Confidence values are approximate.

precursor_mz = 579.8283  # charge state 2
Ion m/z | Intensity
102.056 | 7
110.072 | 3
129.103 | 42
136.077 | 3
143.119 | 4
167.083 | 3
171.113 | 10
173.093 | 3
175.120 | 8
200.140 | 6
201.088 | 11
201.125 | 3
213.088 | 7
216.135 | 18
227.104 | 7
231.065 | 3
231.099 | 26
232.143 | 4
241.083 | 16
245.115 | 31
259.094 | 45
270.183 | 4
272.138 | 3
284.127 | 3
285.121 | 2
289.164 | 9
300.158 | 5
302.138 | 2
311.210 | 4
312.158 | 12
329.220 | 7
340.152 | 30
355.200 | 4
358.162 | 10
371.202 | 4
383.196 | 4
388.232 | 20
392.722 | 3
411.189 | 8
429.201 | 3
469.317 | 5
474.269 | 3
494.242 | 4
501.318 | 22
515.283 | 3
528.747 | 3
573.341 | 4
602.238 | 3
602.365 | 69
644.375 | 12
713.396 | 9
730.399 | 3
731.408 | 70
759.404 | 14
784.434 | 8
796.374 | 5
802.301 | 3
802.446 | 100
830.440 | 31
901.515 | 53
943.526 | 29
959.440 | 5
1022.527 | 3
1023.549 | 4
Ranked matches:
#1 SKIADAVLEGR (confidence 99%)
Modified residues: none
Mass error: +1.4 ppm
Explained intensity: 17%
Backbone bonds with an ion: 8 of 10
Neutral mass: 1157.642 Da
Order not shown by the fragments: S1-K2, L8-E9
Peak labels: y8 = 830.440; y9 = 943.526; b2 = 216.135; y7 = 759.404; y6 = 644.375; y1 = 175.120; b3 = 329.220; Imm-E = 102.056; y5 = 573.341; b3-H2O = 311.210; y2 = 232.143; y7-H2O^2+ = 371.202; y4 = 474.269; b5 = 515.283

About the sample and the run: Source organism: Desulfofundulus sp. TPOSR. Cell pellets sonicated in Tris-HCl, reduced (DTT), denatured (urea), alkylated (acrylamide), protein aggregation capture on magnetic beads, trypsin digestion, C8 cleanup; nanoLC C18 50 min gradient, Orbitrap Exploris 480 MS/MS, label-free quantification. Sample conditions: strain: TPOSR (DSM 110707); genome: GCF_011393055.1; material: cells; time: mid-exponential phase. Proteins were proteolysed with trypsin. Mass spectrometer Orbitrap Exploris 480, fragmentation HCD.